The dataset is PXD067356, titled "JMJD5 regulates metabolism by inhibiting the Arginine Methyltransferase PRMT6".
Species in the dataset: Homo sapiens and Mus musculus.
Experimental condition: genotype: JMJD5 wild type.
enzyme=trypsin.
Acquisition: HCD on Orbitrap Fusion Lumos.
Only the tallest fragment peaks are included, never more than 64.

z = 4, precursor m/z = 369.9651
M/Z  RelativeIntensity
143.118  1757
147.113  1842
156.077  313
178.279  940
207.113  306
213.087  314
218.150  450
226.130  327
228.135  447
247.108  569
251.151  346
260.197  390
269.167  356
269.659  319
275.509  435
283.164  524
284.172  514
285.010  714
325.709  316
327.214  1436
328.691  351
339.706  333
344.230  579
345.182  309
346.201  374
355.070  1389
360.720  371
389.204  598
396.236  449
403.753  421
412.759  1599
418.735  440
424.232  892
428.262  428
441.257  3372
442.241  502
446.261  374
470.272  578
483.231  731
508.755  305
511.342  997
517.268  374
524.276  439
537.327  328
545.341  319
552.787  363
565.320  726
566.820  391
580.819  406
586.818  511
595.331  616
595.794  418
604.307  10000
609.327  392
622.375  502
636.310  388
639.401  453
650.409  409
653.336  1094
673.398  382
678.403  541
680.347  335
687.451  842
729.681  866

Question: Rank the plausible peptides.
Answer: GIRNPDHSRALIK
Probability: 99%
Other contenders: -

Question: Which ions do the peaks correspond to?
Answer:
a2	143.12
y1	147.11
y2	260.20
b5²⁺	269.66
y7³⁺	275.51
b3	327.21
y6²⁺	344.23
b9³⁺	345.18
y9³⁺	346.20
y7-H2O²⁺	403.75
y7²⁺	412.76
b4-NH3	424.23
int(SRAL)	428.26
b4	441.26
y8²⁺	470.27
int(RNPD)	483.23
b9-NH3²⁺	508.76
b9²⁺	517.27
b10²⁺	552.79
y10-H2O²⁺	566.82
b11²⁺	609.33
b6-NH3	636.31
b6	653.34
y6	687.45